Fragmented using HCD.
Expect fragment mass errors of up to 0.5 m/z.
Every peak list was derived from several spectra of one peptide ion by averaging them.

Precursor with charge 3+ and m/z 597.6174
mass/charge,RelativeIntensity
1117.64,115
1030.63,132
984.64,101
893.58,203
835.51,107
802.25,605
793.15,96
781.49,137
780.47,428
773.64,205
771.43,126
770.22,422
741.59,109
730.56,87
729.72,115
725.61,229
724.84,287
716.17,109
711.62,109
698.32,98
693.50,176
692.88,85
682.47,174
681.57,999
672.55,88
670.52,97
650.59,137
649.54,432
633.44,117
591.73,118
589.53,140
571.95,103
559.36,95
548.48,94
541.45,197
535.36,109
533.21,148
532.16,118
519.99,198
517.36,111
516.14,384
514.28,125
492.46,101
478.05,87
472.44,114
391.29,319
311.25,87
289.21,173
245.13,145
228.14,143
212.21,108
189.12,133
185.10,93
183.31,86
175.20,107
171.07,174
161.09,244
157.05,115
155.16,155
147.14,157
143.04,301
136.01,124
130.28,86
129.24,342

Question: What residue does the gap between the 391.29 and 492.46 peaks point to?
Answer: Between the peaks lies a gap of 101.17, matching threonine (T), for which the residue mass is 101.05.

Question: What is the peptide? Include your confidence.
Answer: STGPSPM(+15.99)SHISSNTPFK
Estimated confidence: confident
Competing matches: none close

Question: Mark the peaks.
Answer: 129.24 (y1-H2O) | 147.14 (y1) | 161.09 (a2) | 189.12 (b2) | 228.14 (b3-H2O) | 391.29 (y3) | 492.46 (y4) | 516.14 (y9^2 or y14^3) | 559.36 (y10^2) | 591.73 (precursor-H2O^3) | 681.57 (y12^2) | 693.50 (y6) | 724.84 (y13^2) | 773.64 (y14^2) | 780.47 (y7) | 781.49 (y7 iso1) | 802.25 (y15^2) | 893.58 (y8) | 1030.63 (y9) | 1117.64 (y10)